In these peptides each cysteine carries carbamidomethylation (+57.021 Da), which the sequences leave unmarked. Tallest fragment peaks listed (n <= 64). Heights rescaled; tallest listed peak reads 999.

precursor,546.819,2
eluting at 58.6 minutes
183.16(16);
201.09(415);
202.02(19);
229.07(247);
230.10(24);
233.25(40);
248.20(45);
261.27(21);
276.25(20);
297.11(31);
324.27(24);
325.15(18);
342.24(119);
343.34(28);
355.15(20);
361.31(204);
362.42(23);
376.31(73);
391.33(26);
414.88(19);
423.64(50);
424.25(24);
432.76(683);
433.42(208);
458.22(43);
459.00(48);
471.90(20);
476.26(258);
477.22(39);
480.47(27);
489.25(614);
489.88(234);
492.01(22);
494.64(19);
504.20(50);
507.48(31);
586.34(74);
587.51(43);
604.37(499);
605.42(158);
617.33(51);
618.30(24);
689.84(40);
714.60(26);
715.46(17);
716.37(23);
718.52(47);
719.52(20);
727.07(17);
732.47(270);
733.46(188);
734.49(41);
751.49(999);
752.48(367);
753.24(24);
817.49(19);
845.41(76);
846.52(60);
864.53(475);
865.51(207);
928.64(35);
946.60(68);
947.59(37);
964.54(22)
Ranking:
- DLLFKDLTK	99%
Modifications: none | Formula: C51H85N11O15 | Calculated mass: 1091.6227 Da | Share of listed intensity explained: 79% | Cleavages seen: 7 of 8 | Neutral mass: 1091.623 Da | Residues whose order the peaks leave open: D1-L2
Labelled peaks: a2+ = 201.09; b2+ = 229.07; y2+ = 248.20; b3-H2O+ = 324.27; b3+ = 342.24; y3+ = 361.31; y3+ isotope = 362.42; y6++ = 376.31; y7++ = 432.76; y4-H2O+ = 458.22; y4+ = 476.26; y4+ isotope = 477.22; b4+ = 489.25; y5-H2O+ = 586.34; y5+ = 604.37; y5+ isotope = 605.42; b5+ = 617.33; b5+ isotope = 618.30; b6+ = 732.47; y6+ = 751.49; y6+ isotope = 752.48; b7+ = 845.41; y7+ = 864.53; y7+ isotope = 865.51; b8+ = 946.60; b8+ isotope = 947.59

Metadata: Biological source: Gallus gallus. Sample details: material: spermatozoa. Digestion was done with trypsin. Mass spectrometer used: LTQ Orbitrap Velos. Expect fragment mass errors of up to 0.5 m/z.